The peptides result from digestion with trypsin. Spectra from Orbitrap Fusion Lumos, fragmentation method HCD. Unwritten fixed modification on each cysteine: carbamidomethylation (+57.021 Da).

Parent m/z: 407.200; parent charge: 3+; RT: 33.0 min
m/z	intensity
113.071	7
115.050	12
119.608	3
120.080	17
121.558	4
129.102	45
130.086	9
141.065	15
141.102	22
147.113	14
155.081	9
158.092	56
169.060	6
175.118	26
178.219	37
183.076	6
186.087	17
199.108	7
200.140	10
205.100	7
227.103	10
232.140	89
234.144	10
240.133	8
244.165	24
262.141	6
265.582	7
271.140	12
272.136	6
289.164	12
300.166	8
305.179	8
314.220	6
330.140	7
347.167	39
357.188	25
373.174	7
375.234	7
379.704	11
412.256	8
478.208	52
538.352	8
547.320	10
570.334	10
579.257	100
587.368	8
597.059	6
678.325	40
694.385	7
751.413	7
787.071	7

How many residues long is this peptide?
11 residues long.

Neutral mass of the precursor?
Computed: 1218.578 Da. Method: (m/z − 1.00728) × 3.

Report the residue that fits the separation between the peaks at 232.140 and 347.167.
The separation is 115.027, consistent with aspartate (D) at residue mass 115.027.

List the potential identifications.
1. NAGGK[+114.0429]VTMDGR 0.99

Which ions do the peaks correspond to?
y1 +R	175.118
y2 +G	232.140
y3 +D	347.167
y4 +M	478.208
y5 +T	579.257
y6 +V	678.325
b2 +NA	186.087
y3-NH3	330.140
b2-NH3	169.060
a2	158.092
int GG	115.050
int GK[+114.0429]	300.166
int GGK[+114.0429]	357.188

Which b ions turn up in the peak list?
b2.

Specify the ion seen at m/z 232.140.
m/z 232.140 represents y2, namely the last 2 residues (GR), charge 1+.

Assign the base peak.
For m/z 579.257, the assignment is y5: the last 5 residues (TMDGR), charge 1+.